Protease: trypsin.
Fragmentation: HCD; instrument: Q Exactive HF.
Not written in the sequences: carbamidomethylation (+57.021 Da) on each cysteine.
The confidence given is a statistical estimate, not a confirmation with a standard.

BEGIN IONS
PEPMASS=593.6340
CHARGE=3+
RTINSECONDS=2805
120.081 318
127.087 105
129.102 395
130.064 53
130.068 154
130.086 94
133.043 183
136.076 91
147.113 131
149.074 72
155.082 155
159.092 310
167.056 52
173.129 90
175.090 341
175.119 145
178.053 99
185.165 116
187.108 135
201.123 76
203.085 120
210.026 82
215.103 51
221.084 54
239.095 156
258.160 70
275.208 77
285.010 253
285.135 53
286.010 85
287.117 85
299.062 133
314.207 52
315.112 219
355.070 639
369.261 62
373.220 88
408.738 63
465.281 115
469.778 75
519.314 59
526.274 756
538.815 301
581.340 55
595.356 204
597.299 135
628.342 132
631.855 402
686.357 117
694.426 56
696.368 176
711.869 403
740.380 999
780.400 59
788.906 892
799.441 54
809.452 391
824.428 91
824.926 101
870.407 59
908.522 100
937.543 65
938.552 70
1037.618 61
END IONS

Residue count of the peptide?
A total of 15 residues.

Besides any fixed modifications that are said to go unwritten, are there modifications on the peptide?
No, none.

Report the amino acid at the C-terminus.
Arginine, R.

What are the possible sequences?
MAPGCWFLISSRPTR
Match probability: 99%
Runners-up: none in contention

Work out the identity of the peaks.
y1 175.119 | y3 373.220 | y7²⁺ 408.738 | y8²⁺ 465.281 | y9²⁺ 538.815 | y10²⁺ 631.855 | y11²⁺ 711.869 | y12²⁺ 740.380 | y13²⁺ 788.906 | y13³⁺ 526.274 | y14²⁺ 824.428 | b2 203.085 | y6-NH3 686.357 | y7-NH3 799.441 | y13-NH3²⁺ 780.400 | a2 175.090 | PG-CO internal 127.087 | PG internal 155.082 | IS-CO internal 173.129 | IS internal 201.123 | LIS internal 314.207 | PGC internal 315.112 | imm F 120.081 | imm C(cam) 133.043 | imm W 159.092 | y14²⁺ 13C 824.926